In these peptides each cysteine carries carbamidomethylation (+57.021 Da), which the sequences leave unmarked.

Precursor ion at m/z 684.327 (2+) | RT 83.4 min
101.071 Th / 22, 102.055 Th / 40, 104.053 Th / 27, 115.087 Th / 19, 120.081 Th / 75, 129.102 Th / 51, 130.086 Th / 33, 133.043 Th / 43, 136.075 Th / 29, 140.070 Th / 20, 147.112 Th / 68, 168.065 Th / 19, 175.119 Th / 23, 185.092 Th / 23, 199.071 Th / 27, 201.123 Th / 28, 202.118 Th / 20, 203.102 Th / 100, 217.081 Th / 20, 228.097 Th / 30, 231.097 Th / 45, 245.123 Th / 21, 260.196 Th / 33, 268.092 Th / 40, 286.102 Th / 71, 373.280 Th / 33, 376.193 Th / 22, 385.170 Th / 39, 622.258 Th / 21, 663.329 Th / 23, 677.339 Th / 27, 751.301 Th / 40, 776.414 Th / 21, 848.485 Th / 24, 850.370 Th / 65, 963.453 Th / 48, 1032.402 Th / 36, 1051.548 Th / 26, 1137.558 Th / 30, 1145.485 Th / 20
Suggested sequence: TECENDFVLIK [firm, 99%]
PTMs: only the fixed ones | Chemical formula: C59H94N14O21S | Calculated mass: 1366.6439 Da | Bond coverage: 5 of 10 | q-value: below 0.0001
Identified fragments:
203.102,a2
120.081,imm. F
147.112,y1
129.102,y1-H2O
231.097,b2
133.043,imm. C(cam)
102.055,imm. E
373.280,y3
130.086,y1-NH3
260.196,y2
1137.558,y9
848.485,y7

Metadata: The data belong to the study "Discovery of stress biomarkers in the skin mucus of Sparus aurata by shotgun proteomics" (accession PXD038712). Sample: Sparus aurata. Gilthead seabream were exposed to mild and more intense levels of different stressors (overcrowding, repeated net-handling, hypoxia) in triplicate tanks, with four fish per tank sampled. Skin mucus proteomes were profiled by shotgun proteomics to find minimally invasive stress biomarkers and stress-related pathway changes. Experimental condition: material: skin mucus; treatment: hypoxia. The proteins had been digested by trypsin. Analysis was carried out on Q Exactive.